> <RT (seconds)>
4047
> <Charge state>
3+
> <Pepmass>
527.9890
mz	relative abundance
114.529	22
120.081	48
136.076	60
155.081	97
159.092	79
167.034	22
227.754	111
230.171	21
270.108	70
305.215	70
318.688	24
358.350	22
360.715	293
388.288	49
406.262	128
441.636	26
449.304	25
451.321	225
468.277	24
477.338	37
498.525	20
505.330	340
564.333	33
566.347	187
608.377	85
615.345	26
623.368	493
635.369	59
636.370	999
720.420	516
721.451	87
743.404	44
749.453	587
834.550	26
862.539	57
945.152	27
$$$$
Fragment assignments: b(3) at 636.370 | b(4) at 749.453 | y(4) at 720.420 | y(3) at 623.368 | b(2) at 505.330 | y(4)++ at 360.715 | y(1) at 451.321 | y(2) at 566.347 | b(1) at 406.262 | int PG at 155.081 | a(3) at 608.377 | int PGD at 270.108 | whole tag at 305.215 | b(5) at 862.539 | a(2) at 477.338
Putative peptide: [TMTpro]-TVMLIPGDK[TMTpro] (firm)
Modifications: a TMTpro tag on the N-terminus and a TMTpro tag on K9; Formula: C59[13C]14H126N12[15N]4O19S; Calculated mass: 1580.9457 Da; Mass error: -0.3 ppm; Intensity explained: 83%; Bond coverage: 8 of 8; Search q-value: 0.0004; From protein: BRCA2 and CDKN1A-interacting protein (BCCIP, Q9P287); Protein's organism: Homo sapiens; Observed mass: 1580.945 Da; Order taken from the database: none

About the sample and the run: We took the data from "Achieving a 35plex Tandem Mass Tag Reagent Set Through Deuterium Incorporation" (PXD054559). The sample is from Homo sapiens. Sample conditions: material: cells. Protein digestion was performed with trypsin. Peptide fragmentation: HCD.